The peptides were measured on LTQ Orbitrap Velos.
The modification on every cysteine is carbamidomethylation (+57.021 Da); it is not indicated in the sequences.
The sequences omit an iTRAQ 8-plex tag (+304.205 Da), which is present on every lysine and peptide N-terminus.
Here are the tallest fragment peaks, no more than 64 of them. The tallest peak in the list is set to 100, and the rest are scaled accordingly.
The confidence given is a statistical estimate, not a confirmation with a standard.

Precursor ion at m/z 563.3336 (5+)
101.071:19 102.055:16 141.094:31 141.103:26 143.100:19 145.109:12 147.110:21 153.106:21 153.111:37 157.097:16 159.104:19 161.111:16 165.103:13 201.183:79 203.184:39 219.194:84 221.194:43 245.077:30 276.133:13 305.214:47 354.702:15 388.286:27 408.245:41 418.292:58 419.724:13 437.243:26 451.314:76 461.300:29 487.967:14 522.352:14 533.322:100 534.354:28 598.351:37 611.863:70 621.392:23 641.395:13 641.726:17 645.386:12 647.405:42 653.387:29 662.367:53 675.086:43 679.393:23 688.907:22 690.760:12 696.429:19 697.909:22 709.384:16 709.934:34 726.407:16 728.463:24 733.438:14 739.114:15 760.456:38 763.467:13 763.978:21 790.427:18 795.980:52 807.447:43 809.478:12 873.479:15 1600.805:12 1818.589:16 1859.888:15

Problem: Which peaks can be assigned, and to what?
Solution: 451.314 y1 +K, 598.351 y2 +M(ox), 726.407 y3 +Q, 873.479 y4 +F, 437.243 y4++, 653.387 y5++ +K, 709.934 y6++ +I, 760.456 y7++ +T, 795.980 y8++ +A, 675.086 y9+++ +K, 418.292 b1 +I, 533.322 b2 +D, 662.367 b3 +E, 790.427 b4 +Q, 611.863 b5++ +K, 697.909 b7++ +AT, 696.429 b10+++ +IKF, 739.114 b11+++ +Q, 534.354 y2-CH4SO, 709.384 y3-NH3, 809.478 y4-CH4SO, 621.392 y5-CH4SO++, 728.463 y7-CH4SO++, 763.978 y8-CH4SO++, 688.907 b7-H2O++, 245.077 int DE, 276.133 int FQ, 101.071 imm Q, 102.055 imm E, 305.214 intact tag

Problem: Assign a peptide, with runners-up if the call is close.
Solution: IDEQKATIKFQM(ox)K
Conf.: 99%

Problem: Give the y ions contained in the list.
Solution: y1, y2, y3, y4, y5, y6, y7, y8 and y9.

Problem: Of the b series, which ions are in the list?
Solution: b1, b2, b3, b4, b5, b7, b10 and b11.

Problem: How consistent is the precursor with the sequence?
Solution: Calculated m/z 563.3393 implies an error of -10.2 ppm.

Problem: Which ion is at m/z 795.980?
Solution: Ion: y8++. m/z: 795.980. Corresponds to the last 8 residues (ATIKFQMK), charge 2+.